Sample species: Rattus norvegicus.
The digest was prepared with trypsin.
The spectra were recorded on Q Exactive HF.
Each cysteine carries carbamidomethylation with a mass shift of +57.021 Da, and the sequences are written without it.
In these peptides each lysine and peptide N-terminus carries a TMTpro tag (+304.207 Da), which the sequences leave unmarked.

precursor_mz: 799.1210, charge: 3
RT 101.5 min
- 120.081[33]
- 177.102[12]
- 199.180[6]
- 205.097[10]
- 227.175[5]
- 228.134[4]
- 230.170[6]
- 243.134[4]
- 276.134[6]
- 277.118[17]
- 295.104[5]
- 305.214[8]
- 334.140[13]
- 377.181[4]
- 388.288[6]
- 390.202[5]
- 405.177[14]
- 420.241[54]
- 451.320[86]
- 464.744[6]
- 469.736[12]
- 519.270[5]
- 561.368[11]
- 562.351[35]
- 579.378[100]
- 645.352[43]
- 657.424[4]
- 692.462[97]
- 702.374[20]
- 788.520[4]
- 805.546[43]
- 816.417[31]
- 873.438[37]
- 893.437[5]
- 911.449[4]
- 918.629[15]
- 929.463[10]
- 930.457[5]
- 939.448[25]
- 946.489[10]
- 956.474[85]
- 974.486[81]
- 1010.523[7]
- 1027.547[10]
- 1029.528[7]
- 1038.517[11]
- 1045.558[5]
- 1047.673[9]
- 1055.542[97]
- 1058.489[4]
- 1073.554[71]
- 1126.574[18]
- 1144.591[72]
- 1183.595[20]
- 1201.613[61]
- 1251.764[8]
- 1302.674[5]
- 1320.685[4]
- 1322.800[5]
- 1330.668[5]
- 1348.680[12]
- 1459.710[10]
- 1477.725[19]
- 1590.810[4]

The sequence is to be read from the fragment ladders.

Since the precursor at m/z 799.1210 has charge 3+, its neutral mass is 2394.341 Da.

y series, C-terminal residue first, counted from water plus a proton (19.018):
y1 451.320: +432.302 = K(+304.21)
y2 579.378: +128.058 = Q
y3 692.462: +113.084 = L/I
y4 805.546: +113.084 = L/I
y5 918.629: +113.083 = L/I
y6 1047.673: +129.044 = E
y8 1251.764: +204.091 = perhaps F + G (order unknown)
y9 1322.800: +71.036 = A
Subtracting the last y ion from MH+: 1072.55 = an unassigned stretch

For the b series, read from the N-terminus and start from a proton (1.007):
b1 420.241: +419.234 = D with the terminal +304.21
b3 645.352: +225.111 = perhaps P + Q (order unknown)
b4 702.374: +57.022 = G
b5 816.417: +114.043 = N
b6 873.438: +57.021 = G
b7 974.486: +101.048 = T
b8 1073.554: +99.068 = V
b9 1144.591: +71.037 = A
b10 1201.613: +57.022 = G
b11 1348.680: +147.067 = F
b12 1477.725: +129.045 = E
b13 1590.810: +113.085 = L/I

Combined: D<gap 225.111>GNGTVAGFELLLQK. These steps give only the mass of each gap. Each L may be isoleucine.

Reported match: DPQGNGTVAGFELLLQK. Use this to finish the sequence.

225.111 Da is PQ, whose residues add up to 225.111.
Its calculated mass is 2394.340 Da, and the precursor gives 2394.341.

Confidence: 0.99
Fragment ions: y2 579.38, b8-H2O 1055.54, y3 692.46, y1 451.32, b7-H2O 956.47, b7 974.49, b9 1144.59, b8 1073.55, b10 1201.61, b1 420.24, b3 645.35, y4 805.55, b6 873.44, y2-NH3 562.35, imm F 120.08, b5 816.42, b4 702.37, b10-H2O 1183.60, b12 1477.73, b9-H2O 1126.57, internal FE 277.12, y5 918.63, internal AGFE 405.18, internal GFE 334.14, internal GF-CO 177.10, b11 1348.68, y2-H2O 561.37, internal GF 205.10, b12-H2O 1459.71, a7 946.49, y6 1047.67, cleaved tag 305.21, y8 1251.76, internal LL-CO 199.18, internal AGF 276.13, y9 1322.80, internal LL 227.18, b11-H2O 1330.67, internal FEL 390.20, a8 1045.56, internal VAG 228.13, b13 1590.81, internal EL 243.13, a11 1320.69, y4-NH3 788.52